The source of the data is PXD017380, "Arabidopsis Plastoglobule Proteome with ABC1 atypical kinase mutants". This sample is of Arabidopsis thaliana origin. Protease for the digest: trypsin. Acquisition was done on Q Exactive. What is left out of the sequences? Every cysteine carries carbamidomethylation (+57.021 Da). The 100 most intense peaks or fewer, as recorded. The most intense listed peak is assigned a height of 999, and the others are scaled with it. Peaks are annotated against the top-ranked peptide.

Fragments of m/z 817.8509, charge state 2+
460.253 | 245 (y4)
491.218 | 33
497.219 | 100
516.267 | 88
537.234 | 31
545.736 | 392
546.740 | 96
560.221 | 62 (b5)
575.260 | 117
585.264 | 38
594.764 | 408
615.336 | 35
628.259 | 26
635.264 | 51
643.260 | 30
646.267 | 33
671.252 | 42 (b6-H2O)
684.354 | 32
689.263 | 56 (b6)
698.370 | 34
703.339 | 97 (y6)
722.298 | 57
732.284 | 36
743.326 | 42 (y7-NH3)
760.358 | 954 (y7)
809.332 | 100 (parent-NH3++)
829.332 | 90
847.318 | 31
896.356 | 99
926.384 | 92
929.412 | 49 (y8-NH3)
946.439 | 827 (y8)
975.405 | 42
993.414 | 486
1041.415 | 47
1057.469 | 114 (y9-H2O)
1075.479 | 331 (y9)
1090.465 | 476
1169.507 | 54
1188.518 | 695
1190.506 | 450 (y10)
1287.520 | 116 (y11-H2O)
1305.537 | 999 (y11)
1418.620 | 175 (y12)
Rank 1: TDIDDEWGQDGVER
How sure: near certain, 99%
Modifications: none
Mass error: +1.0 ppm
Matched intensity: 55%
Precursor neutral mass: 1633.687 Da